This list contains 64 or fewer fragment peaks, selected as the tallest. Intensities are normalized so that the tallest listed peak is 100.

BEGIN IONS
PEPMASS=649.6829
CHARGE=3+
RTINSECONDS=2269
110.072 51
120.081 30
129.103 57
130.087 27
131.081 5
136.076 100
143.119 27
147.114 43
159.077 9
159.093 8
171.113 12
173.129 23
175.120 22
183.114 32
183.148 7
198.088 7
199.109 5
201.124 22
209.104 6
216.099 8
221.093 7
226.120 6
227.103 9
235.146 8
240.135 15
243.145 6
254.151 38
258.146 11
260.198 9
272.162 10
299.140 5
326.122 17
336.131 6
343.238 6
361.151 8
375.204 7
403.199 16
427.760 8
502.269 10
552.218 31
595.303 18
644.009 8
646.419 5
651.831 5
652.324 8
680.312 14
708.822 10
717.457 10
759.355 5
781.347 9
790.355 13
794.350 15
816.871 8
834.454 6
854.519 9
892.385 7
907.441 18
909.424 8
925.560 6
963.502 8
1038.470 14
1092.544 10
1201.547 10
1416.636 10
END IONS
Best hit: QSHLEDAQLAHAVSLSLK
How sure: 99%
Next best: none
Modifications: none | Intensity explained: 31% | Bonds covered: 9 of 17 | Precursor neutral mass: 1946.027 Da
Assignments: 147.114 [y1]; 260.198 [y2]; 646.419 [y6]; 717.457 [y7]; 854.519 [y8]; 427.760 [y8++]; 925.560 [y9]; 216.099 [b2]; 781.347 [b7]; 909.424 [b8]; 129.103 [y1-H2O]; 130.087 [y1-NH3]; 198.088 [b2-H2O]; 336.131 [b3-NH3]; 892.385 [b8-NH3]; 644.009 [p-NH3+++]; 240.135 [internal AVS-H2O]; 258.146 [internal AVS]; 110.072 [imm H]

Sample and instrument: The proteins were cleaved with trypsin. The experiment used HCD for fragmentation.